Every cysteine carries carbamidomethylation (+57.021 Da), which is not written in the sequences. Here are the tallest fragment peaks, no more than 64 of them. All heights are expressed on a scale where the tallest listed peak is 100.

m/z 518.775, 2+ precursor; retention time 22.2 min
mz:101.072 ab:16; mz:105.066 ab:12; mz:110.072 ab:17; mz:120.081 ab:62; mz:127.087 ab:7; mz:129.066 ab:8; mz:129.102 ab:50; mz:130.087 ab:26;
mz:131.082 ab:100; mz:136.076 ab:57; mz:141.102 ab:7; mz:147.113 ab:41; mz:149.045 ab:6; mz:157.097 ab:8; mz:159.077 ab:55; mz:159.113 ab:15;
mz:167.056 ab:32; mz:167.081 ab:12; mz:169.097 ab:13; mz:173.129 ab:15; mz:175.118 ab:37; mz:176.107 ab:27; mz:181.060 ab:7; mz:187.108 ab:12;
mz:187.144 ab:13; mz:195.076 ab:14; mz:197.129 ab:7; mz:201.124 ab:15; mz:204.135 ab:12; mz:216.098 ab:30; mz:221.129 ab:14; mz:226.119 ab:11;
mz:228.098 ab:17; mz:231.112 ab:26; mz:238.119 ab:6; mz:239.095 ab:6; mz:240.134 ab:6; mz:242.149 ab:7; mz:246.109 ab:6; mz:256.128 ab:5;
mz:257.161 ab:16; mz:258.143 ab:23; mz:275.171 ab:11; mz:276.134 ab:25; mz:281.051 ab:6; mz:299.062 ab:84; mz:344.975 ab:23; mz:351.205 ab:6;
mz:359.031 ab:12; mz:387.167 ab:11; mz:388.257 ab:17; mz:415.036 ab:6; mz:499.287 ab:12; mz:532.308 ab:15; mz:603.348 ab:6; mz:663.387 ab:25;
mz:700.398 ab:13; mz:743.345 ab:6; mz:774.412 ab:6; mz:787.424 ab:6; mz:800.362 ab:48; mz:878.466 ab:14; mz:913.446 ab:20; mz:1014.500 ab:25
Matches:
1. SASQFQLQK	firm, 99%
Mods: none | Chemical formula: C45H73N13O15 | Calculated monoisotopic mass: 1035.5349 Da | Matched intensity: 39% | Bonds covered: 6 of 8 | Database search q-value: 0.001 | Protein: J domain-containing protein (PHATRDRAFT_43133, B7FQR3) | Neutral mass: 1035.535 Da | Residues whose order the peaks leave open: S1-A2, F5-Q6
Ions assigned: a2 = 131.082, Imm-F = 120.081, b2 = 159.077, y1-H2O = 129.102, y1 = 147.113, y1-NH3 = 130.087, y5 = 663.387, y2-NH3 = 258.143, y3 = 388.257, b3-H2O = 228.098, Imm-Q = 101.072, y2-H2O = 257.161, y7 = 878.466, y4-NH3 = 499.287, y2 = 275.171, b3 = 246.109, y6-NH3 = 774.412

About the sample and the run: Sample: Phaeodactylum tricornutum. The sample: strain: Pt1 CCMP2561; material: cells; time: 7 days. Enzyme: trypsin. Instrument: Q Exactive HF, HCD.